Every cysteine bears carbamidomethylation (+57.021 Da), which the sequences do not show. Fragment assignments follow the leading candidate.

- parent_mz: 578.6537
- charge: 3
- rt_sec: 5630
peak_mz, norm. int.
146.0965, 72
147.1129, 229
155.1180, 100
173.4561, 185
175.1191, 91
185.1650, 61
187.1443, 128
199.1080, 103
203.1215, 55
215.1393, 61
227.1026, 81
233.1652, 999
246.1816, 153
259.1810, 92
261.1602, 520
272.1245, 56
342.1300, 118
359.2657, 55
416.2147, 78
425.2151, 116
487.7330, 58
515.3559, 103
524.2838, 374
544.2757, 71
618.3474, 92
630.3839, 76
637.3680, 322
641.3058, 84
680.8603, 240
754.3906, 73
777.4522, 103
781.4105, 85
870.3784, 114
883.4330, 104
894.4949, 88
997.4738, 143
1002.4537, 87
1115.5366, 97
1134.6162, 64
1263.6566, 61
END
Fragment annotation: 147.11 y1, 246.18 y2, 359.27 y3, 515.36 y5, 630.38 y6, 777.45 y7, 1134.62 y10, 1263.66 y11, 680.86 y12^2, 261.16 b2, 544.28 b9-NH3^2, 233.17 a2, 199.11 internal-PE-CO, 227.10 internal-PE, 272.12 internal-N(deam)GV, 342.13 internal-PED
Rank 1: IFLPEDNKFN(deam)GVLVK, probability 99%
Chemical formula: C82H128N18O23; Theoretical neutral mass: 1732.9400 Da; Precursor error: -0.4 ppm; Explained intensity: 52%; Backbone bonds with an ion: 10 of 14; Protein: MORN repeat protein (HMPREF0397_1313, D5RDM8); Residues: 57-71; Protein's organism: Fusobacterium nucleatum; Neutral mass: 1732.939 Da; Stretches of unproven order: I1-F2, D6-K8, G11-V12

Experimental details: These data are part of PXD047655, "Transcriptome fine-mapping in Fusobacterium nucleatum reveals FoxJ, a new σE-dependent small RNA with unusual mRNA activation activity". The sample was sourced from Fusobacterium nucleatum subsp. nucleatum ATCC 23726. Conditions of this sample: strain: ATCC 23726; material: cells; genome: NZ_CP028109.1. The enzyme used for digestion was trypsin. MS2 spectra: HCD, acquired on Orbitrap Fusion.